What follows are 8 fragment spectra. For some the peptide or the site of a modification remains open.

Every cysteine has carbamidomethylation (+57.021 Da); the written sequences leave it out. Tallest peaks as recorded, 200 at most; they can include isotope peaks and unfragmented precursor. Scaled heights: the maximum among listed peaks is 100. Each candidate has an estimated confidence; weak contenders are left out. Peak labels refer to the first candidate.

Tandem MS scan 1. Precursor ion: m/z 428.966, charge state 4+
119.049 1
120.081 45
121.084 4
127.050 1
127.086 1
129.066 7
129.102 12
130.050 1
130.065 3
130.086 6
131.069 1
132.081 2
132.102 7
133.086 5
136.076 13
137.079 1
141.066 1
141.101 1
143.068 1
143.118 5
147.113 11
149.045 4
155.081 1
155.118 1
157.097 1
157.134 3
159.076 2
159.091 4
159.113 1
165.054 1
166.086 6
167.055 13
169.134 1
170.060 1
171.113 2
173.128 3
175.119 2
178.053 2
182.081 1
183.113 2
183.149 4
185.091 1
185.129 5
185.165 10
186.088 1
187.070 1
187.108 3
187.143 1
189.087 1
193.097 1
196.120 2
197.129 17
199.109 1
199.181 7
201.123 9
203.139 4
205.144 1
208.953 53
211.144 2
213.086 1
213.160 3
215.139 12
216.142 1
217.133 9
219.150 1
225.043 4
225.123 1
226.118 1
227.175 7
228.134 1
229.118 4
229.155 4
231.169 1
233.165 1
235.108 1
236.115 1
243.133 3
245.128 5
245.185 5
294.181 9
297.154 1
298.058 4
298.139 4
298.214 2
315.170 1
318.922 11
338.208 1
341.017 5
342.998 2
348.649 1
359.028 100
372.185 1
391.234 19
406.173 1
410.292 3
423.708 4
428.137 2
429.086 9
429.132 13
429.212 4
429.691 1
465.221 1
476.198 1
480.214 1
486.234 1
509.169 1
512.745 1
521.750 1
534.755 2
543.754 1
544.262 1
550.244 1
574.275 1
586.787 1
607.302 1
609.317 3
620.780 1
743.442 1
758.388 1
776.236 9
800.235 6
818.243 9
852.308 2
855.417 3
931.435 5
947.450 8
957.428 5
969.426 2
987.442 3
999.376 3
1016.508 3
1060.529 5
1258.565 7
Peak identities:
y1	147.113
y2	294.181
y3	391.234
y3^2	196.120
y9	987.442
y10^2	543.754
y12	1258.565
b2	243.133
y1-H2O	129.102
y1-NH3	130.086
y9-H2O	969.426
y10-H2O^2	534.755
y12-H2O^2	620.780
b2-H2O	225.123
b3-H2O	338.208
b6-H2O	609.317
a2	215.139
internal VGA	228.134
immonium F	120.081
immonium F M+1	121.084
a2 M+1	216.142
Candidate peptides:
* EILVGDVGATITDPFK with a calcium ion in place of two protons (+37.947 Da); the site is not settled: 40%
* something unlisted: 60%

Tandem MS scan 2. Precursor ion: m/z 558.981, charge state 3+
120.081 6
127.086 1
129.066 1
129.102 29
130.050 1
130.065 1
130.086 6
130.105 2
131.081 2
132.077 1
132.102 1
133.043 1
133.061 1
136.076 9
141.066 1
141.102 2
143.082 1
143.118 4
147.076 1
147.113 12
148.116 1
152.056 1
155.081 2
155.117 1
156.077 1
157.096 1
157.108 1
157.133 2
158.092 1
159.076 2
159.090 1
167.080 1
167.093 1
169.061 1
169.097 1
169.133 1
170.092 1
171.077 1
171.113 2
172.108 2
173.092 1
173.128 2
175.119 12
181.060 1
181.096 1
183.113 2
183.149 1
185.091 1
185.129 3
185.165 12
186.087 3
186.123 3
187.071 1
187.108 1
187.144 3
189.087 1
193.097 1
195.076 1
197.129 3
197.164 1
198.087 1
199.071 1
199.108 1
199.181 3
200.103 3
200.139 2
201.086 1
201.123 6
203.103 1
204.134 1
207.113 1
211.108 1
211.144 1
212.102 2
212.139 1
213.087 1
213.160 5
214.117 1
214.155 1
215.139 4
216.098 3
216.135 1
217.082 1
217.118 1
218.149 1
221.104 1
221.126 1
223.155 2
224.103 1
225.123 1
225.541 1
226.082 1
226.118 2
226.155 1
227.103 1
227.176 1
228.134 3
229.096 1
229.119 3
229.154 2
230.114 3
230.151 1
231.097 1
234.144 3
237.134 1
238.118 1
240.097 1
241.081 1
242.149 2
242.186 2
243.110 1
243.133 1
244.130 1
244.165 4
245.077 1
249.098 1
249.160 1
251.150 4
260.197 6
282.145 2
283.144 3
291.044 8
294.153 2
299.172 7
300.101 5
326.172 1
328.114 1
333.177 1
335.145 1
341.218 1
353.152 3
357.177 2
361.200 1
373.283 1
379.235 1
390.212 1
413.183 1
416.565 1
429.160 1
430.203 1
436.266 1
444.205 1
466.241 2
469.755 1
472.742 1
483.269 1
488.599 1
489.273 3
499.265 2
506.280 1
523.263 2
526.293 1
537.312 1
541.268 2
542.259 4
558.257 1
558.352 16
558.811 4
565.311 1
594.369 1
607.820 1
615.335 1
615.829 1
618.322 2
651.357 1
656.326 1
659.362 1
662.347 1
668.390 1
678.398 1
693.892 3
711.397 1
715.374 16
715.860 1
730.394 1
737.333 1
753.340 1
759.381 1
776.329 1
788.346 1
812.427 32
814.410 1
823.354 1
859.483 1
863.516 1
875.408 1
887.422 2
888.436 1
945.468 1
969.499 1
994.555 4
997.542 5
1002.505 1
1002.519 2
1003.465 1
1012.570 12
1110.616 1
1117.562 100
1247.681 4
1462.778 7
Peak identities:
y1	175.119
y3	390.212
y5	618.322
y6	715.374
y7	812.427
y9	997.542
y11	1247.681
y13	1462.778
b2	213.160
b5	565.311
b6	678.398
b8	863.516
b13^2	693.892
y1-H2O	157.108
y1-NH3	158.092
y11-H2O^2	615.335
y11-NH3^2	615.829
a2	185.165
a5	537.312
internal PEV	326.172
internal HLGK	436.266
internal LSQH	466.241
Candidate peptides:
* VLSQHLGKPPEVTNR: 99%
Backbone bonds with an ion: 10 of 14
Source protein: Coatomer subunit epsilon (Cope, O89079)
Position in protein: 258-272

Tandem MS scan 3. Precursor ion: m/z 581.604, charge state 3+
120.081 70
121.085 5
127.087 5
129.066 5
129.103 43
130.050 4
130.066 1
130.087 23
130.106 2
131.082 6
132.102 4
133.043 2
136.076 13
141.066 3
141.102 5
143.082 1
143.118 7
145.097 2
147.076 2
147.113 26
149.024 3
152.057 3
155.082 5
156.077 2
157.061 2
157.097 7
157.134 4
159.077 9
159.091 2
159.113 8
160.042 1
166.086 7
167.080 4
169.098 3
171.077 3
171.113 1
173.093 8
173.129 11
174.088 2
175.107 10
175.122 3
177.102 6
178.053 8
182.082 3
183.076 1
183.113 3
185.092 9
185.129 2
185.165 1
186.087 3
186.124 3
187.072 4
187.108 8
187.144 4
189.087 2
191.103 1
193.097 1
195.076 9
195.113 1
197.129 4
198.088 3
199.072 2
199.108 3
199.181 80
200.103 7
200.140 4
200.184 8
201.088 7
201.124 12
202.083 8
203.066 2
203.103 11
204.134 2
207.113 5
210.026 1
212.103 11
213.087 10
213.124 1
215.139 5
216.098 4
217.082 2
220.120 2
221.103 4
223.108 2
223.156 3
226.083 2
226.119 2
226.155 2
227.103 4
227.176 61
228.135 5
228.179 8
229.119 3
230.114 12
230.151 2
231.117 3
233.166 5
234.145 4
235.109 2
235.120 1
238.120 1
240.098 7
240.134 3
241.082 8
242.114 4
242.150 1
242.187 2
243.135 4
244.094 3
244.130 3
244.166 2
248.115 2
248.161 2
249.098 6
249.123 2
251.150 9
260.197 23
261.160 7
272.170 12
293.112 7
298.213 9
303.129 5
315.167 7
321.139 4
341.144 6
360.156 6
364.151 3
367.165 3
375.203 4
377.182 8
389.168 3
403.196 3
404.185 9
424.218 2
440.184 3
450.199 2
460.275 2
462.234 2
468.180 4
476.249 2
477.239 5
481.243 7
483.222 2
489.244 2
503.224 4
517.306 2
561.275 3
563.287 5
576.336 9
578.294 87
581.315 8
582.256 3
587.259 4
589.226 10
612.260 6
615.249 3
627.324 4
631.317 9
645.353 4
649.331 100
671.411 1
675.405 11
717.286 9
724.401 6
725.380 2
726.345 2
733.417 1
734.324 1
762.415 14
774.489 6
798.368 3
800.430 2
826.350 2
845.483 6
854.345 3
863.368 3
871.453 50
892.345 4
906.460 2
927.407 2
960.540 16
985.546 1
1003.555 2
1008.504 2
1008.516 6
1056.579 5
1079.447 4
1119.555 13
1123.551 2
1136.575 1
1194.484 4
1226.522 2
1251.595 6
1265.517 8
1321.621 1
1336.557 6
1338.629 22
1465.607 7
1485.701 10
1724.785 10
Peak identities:
y1	147.113
y2	260.197
y4	460.275
y6	645.353
y8	871.453
y9	1008.516
y10	1136.575
y11	1251.595
y12	1338.629
y13	1485.701
y1-H2O	129.103
y1-NH3	130.087
y2-H2O	242.187
b2-H2O	240.098
b2-NH3	241.082
b5-H2O	589.226
b6-H2O	717.286
b7-H2O	854.345
b10-H2O	1194.484
b11-H2O	1265.517
b12-H2O	1336.557
b13-H2O	1465.607
a2	230.114
a3	377.182
internal PEN	341.144
internal EFS	364.151
internal PENAA	483.222
internal PENAAE	612.260
immonium F	120.081
immonium F M+1	121.085
a2 M+1	231.117
Candidate peptides:
* QEFSDQHPENAAEIK: 99%
Backbone bonds with an ion: 10 of 14
Source protein: Signal recognition particle subunit SRP72 (Srp72, F8VQC1)
Position in protein: 362-376

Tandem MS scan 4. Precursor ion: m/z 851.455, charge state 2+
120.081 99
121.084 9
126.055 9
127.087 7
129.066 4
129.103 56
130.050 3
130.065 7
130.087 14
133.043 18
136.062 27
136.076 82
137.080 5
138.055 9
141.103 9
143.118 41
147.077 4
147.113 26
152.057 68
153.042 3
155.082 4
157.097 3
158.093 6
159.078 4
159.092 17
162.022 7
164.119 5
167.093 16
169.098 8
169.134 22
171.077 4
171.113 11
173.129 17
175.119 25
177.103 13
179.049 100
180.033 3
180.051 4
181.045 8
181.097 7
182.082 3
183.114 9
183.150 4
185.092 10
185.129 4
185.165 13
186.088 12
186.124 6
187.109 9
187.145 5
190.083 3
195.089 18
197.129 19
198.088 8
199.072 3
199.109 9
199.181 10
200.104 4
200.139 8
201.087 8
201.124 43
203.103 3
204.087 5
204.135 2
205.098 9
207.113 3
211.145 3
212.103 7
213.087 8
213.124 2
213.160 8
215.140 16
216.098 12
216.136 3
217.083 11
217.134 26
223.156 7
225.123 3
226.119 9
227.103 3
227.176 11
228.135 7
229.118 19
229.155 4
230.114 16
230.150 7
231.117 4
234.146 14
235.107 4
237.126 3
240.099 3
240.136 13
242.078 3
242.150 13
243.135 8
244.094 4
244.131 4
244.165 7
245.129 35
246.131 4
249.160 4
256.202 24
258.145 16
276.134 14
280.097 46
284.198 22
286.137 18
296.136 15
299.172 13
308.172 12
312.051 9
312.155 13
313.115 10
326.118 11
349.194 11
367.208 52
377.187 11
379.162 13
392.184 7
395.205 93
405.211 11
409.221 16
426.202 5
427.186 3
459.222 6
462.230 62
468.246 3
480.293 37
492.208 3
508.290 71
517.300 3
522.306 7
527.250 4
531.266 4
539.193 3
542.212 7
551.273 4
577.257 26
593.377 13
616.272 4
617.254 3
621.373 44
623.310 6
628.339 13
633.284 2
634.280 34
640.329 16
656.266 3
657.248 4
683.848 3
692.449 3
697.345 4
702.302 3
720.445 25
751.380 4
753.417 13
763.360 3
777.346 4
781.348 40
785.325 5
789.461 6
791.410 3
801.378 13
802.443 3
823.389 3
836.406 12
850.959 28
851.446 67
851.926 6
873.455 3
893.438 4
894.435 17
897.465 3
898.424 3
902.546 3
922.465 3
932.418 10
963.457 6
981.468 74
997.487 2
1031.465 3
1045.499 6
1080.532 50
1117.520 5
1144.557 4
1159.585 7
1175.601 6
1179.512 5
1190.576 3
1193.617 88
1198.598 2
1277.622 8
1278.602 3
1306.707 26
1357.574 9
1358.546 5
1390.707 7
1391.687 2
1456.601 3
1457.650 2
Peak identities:
y1	147.113
y2	234.146
y4	405.211
y5	462.230
y6	577.257
y7	634.280
y8	781.348
y9	894.435
y10	981.468
y11	1080.532
y12	1193.617
y13	1306.707
b2	201.124
b3	258.145
b4	395.205
b5	508.290
b6	621.373
b7	720.445
y1-H2O	129.103
y1-NH3	130.087
y2-H2O	216.136
y7-H2O	616.272
y7-NH3	617.254
y10-H2O	963.457
y12-H2O	1175.601
b2-H2O	183.114
b3-H2O	240.136
b8-H2O	789.461
b9-H2O	902.546
a2	173.129
a3	230.150
a4	367.208
a5	480.293
a6	593.377
a7	692.449
prec^2	850.959
internal TG	159.078
internal GH-CO	167.093
internal VS-H2O	169.098
internal FG-CO	177.103
internal LV-CO	185.165
internal VS	187.109
internal GH	195.089
internal IL-CO	199.181
internal FG	205.098
internal LV	213.160
internal IL	227.176
internal TGH	296.136
internal GHI	308.172
internal TGHI	409.221
immonium F	120.081
immonium F M+1	121.084
Candidate peptides:
* VTGHILVSLFGN(+0.98)GGNSK via the M+1 peak: 90%
Backbone bonds with an ion: 14 of 16
Source protein: Pancreatic triacylglycerol lipase (Pnlip, Q6P8U6)
Position in protein: 368-384

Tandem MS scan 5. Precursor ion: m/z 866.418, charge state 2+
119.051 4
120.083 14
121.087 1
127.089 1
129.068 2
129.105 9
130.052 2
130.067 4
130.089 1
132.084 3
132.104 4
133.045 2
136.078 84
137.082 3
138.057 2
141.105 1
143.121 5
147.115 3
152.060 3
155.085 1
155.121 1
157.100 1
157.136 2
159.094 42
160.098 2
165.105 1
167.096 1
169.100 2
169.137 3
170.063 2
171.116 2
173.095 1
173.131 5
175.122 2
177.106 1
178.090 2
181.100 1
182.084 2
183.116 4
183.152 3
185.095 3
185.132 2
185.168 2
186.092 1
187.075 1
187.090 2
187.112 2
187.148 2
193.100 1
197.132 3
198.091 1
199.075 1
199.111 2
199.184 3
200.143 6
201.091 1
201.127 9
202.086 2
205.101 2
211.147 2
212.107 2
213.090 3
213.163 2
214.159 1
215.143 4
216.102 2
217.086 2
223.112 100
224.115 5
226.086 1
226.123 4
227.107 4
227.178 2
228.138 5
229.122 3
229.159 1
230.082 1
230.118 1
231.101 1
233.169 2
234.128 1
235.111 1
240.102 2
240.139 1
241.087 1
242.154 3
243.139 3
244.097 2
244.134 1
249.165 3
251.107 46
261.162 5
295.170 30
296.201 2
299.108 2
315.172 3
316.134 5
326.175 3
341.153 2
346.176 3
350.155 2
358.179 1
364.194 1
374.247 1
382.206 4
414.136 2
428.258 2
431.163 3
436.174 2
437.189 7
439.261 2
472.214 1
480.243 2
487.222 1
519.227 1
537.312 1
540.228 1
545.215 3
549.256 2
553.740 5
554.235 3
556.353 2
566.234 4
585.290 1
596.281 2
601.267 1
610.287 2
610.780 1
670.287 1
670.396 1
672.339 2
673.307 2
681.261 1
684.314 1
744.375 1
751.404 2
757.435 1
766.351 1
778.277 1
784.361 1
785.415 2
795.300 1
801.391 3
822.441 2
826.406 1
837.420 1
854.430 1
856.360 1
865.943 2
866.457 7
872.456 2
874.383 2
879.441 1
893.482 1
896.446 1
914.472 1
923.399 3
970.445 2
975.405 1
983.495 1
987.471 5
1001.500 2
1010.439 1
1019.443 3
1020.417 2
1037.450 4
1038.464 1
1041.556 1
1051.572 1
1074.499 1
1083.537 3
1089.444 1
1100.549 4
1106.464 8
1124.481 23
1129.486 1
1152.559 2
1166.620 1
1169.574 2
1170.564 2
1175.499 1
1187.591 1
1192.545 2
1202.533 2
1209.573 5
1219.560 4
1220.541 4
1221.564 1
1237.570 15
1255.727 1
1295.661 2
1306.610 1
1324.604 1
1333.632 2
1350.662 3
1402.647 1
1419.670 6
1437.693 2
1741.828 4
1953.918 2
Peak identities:
y1	132.104
y2	295.170
y3	382.206
y10	1166.620
y11	1295.661
b2	251.107
b3	437.189
b4	566.234
b5	681.261
b7	923.399
b8	1037.450
b8^2	519.227
b9	1124.481
b10	1237.570
b11	1350.662
b12	1437.693
y3-H2O	364.194
b6-NH3	778.277
b8-H2O	1019.443
b8-NH3	1020.417
b9-H2O	1106.464
b9-H2O^2	553.740
b10-H2O	1219.560
b10-NH3	1220.541
b10-H2O^2	610.287
b10-NH3^2	610.780
b11-NH3	1333.632
b12-H2O	1419.670
a2	223.112
a10	1209.573
internal SL-CO	173.131
internal SL-H2O	183.116
internal LI-CO	199.184
internal SL	201.127
internal NS	202.086
internal LI	227.178
internal DN	230.082
internal NSL	315.172
internal WE	316.134
internal YW	350.155
internal DNK	358.179
internal NSLI	428.258
internal WED	431.163
internal EDNK	487.222
immonium Y	136.078
immonium W	159.094
immonium Y M+1	137.082
immonium W M+1	160.098
a2 M+1	224.115
Candidate peptides:
* SYWEDNKNSLISYL: 99%
Backbone bonds with an ion: 11 of 13
Source protein: Carboxypeptidase E (Cpe, Q00493)
Position in protein: 356-369

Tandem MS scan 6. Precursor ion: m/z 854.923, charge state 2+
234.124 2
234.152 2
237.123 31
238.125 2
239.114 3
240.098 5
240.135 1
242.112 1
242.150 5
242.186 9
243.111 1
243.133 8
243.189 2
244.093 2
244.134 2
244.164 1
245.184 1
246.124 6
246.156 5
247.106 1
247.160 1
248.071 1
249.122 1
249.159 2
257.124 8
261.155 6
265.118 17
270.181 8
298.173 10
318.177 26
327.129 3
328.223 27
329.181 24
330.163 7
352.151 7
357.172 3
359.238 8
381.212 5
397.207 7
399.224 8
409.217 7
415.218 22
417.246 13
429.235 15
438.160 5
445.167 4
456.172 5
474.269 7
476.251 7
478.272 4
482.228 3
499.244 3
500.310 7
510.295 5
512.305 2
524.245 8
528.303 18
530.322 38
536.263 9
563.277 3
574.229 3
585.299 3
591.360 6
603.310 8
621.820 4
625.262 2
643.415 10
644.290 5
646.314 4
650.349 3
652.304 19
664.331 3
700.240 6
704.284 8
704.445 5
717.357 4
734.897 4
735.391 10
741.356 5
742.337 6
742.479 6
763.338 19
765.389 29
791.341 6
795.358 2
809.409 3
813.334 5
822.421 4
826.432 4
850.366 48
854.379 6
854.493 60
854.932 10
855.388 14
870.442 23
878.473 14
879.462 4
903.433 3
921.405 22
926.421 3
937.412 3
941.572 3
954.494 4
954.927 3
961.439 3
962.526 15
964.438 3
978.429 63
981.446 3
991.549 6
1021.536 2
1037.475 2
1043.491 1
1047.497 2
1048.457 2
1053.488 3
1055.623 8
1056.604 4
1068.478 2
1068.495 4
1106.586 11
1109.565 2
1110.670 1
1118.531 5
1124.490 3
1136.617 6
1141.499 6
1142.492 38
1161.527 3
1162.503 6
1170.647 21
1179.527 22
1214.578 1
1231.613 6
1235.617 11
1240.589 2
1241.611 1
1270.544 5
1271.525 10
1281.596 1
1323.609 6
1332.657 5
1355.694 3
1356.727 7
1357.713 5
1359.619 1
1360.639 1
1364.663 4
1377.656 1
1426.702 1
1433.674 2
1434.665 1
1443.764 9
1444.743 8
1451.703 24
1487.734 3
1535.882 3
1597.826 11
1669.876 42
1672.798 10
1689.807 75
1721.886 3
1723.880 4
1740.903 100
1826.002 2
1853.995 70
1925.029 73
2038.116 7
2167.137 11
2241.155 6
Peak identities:
y5	530.322
b3	329.181
b4	476.251
b5	563.277
b6	664.331
b9	937.412
b11	1179.527
y5-H2O	512.305
b6-H2O	646.314
b7-H2O	717.357
b11-H2O	1161.527
b11-NH3	1162.503
b13-H2O	1359.619
Candidate peptides:
* SQIFSTASDNQPTVTI: 60%
* something unlisted: 40%

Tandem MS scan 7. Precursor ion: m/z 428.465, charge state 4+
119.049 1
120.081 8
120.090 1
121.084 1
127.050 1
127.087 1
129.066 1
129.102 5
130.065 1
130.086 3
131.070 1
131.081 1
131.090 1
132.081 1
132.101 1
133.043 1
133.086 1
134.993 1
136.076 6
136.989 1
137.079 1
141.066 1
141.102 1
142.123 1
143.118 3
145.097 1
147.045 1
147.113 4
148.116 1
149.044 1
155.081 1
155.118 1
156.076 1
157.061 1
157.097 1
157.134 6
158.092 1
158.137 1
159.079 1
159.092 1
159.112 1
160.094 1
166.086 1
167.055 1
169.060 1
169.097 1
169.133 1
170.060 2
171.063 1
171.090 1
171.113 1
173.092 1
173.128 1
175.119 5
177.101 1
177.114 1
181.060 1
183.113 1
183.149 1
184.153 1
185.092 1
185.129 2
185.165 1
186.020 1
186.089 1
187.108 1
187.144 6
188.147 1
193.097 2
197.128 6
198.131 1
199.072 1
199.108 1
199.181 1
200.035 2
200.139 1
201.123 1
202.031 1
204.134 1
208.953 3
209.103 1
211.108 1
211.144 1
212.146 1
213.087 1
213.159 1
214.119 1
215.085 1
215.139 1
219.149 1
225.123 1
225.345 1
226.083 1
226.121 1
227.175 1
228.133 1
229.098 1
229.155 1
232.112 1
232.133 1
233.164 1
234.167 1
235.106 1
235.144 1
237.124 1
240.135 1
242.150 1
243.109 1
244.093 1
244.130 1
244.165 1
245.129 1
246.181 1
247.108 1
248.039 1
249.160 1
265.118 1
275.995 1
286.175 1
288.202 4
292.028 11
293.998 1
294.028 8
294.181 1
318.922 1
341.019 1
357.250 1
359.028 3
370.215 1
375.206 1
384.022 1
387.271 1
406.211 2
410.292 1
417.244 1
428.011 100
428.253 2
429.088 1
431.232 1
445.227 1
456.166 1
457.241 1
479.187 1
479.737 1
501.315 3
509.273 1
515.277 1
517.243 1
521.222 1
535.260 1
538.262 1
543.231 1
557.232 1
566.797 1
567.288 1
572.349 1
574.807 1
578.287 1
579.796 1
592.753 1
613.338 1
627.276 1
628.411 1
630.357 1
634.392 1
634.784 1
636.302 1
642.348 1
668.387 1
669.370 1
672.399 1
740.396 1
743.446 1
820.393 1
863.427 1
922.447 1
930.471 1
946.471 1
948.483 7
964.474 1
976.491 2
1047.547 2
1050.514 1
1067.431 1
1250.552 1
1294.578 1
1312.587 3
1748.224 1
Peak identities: no ion series assigned
Candidate peptides: none found

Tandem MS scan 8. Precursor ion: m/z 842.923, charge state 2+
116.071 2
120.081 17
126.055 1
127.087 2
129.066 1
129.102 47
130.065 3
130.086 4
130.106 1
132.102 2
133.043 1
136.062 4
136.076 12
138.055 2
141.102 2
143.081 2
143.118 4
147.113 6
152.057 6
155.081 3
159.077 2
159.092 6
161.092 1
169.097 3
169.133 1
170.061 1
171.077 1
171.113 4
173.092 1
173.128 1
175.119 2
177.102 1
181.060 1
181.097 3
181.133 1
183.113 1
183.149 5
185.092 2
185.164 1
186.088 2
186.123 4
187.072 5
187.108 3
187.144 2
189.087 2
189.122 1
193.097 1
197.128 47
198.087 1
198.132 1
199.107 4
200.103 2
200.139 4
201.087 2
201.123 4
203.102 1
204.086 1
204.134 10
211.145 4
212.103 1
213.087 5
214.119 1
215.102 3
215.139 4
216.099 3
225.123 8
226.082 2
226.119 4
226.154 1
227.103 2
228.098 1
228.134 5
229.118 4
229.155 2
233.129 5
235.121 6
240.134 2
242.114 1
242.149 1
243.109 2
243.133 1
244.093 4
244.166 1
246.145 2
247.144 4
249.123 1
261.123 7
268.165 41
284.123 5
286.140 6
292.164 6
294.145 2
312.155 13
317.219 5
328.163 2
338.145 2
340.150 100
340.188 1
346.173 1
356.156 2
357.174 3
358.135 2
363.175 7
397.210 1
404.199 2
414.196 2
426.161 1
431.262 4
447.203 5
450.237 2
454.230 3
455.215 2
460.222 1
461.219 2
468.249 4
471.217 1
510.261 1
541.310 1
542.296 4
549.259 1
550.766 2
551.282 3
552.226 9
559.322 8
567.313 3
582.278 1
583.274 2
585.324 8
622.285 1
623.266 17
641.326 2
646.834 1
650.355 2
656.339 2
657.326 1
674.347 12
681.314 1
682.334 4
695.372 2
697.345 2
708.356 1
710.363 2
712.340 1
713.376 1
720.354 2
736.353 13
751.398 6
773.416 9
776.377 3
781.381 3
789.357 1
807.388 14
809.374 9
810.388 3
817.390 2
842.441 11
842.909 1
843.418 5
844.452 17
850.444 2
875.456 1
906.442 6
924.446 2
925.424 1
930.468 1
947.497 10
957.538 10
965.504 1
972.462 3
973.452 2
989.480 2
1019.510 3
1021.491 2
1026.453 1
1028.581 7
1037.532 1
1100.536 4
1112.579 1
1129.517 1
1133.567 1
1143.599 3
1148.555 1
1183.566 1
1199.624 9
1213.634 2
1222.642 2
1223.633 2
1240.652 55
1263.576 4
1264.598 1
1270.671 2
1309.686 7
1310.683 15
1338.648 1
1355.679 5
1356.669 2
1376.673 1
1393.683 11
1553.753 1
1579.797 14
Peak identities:
y1	147.113
y2	204.134
y7	776.377
y9	989.480
y11	1199.624
y12	1270.671
b2	187.072
b3	286.140
b6	583.274
b12	1223.633
y1-H2O	129.102
y1-NH3	130.086
y2-H2O	186.123
y2-NH3	187.108
y9-NH3	972.462
a2	159.077
y1-H2O M+1	130.106
Candidate peptides:
* DAVQ(+0.98)APLNVSLNEEGK: 50%
* DAVQAPLN(+0.98)VSLNEEGK: 10%
* KYPYWPHQPIENL: 5%
* something unlisted: 35%

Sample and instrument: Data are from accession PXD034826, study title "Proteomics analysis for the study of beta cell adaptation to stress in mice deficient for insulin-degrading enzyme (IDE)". Taxonomy: Mus musculus. Protease used: trypsin. What were the spectra measured on? timsTOF. These are deconvoluted peaks, so an ion of higher charge, the precursor included, can appear at its 1+ m/z.